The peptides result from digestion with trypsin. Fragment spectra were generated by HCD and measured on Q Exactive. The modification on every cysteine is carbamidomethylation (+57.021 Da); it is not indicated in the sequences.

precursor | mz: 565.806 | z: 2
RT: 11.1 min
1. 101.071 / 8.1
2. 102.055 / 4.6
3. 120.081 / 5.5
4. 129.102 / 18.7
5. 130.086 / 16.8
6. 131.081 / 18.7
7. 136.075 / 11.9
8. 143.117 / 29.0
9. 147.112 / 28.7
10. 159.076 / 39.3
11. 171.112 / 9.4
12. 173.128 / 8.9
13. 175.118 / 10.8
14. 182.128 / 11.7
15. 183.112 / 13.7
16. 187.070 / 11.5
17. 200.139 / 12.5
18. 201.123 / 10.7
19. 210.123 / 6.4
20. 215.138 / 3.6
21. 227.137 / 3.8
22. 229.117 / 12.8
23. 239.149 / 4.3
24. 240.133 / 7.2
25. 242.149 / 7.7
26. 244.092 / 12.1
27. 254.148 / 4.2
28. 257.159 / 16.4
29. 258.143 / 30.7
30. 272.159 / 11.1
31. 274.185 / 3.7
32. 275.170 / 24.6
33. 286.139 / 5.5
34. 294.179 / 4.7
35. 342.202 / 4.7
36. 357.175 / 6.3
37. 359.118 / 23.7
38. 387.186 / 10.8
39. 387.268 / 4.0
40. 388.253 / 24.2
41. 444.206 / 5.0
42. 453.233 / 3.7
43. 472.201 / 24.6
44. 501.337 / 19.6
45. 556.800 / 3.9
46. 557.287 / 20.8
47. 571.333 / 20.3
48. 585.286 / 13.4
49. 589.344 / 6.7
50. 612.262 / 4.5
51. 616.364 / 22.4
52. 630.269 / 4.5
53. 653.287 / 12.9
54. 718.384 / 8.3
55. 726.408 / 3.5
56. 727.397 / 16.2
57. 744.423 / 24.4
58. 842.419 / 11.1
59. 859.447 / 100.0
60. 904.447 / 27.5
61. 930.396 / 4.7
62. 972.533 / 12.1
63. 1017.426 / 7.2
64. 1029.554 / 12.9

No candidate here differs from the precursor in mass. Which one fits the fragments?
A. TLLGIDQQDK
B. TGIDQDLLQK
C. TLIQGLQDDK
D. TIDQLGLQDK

B
b and y ion matches: 3 for A, 13 for B, 3 for C and 3 for D.

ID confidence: confident, 99%
Peak labels: {"immonium Q": 101.071, "y1-H2O": 129.102, "y1-NH3": 130.086, "a2": 131.081, "internal GI-CO": 143.117, "y1": 147.112, "b2": 159.076, "internal GI": 171.112, "internal ID-CO": 201.123, "internal ID": 229.117, "internal LQ": 242.149, "internal DQ": 244.092, "b3-H2O": 254.148, "y2-H2O": 257.159, "y2-NH3": 258.143, "b3": 272.159, "y2": 275.170, "internal GID": 286.139, "internal DLL": 342.202, "internal IDQ": 357.175, "internal DQD": 359.118, "b4": 387.186, "y3": 388.253, "internal IDQD": 472.201, "y4": 501.337, "parent-H2O^2+": 556.800, "parent-NH3^2+": 557.287, "b6-H2O": 612.262, "y5": 616.364, "b6": 630.269, "y6-H2O": 726.408, "y6-NH3": 727.397, "y6": 744.423, "y7-NH3": 842.419, "y7": 859.447, "y8": 972.533, "y9": 1029.554}